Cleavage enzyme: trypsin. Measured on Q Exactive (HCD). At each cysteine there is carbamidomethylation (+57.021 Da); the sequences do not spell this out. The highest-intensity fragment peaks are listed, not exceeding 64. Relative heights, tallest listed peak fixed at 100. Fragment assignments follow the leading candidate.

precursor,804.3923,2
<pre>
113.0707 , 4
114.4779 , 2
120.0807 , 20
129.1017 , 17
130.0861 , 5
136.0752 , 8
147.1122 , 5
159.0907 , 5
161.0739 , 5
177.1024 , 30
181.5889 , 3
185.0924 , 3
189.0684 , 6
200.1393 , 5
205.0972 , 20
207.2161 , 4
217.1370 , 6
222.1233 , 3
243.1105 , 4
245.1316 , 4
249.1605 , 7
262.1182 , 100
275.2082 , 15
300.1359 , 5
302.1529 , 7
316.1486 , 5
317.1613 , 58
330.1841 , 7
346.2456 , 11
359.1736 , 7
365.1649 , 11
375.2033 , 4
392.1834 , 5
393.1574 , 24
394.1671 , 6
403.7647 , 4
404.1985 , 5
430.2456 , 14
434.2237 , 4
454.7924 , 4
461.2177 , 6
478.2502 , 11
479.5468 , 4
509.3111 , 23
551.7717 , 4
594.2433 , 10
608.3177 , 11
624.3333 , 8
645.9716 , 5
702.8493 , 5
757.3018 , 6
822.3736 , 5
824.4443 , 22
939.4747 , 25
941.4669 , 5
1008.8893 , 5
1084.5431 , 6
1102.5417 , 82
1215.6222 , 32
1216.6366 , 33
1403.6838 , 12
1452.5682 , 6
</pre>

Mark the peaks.
mz,ion
262.1182,b3
1102.5417,y9
1215.6222,y10
177.1024,a2
939.4747,y8
393.1574,b4
509.3111,y4
824.4443,y7
120.0807,Imm-F
205.0972,b2
129.1017,y1-18
275.2082,y2
1403.6838,y12
346.2456,y3
608.3177,y10(2+)
365.1649,a4
136.0752,Imm-Y
624.3333,y5
302.1529,GMI internal
1084.5431,y9-18
189.0684,GM internal
217.1370,MI-28 internal
200.1393,AK internal
161.0739,GM-28 internal
316.1486,DSL internal
130.0861,y1-17
147.1122,y1
392.1834,IYD internal
551.7717,y9(2+)
245.1316,MI internal

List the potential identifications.
GFGMIYDSLDYAKK
Est. probability: 99%
Close rivals: none

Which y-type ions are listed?
y1, y2, y3, y4, y5, y7, y8, y9, y10 and y12.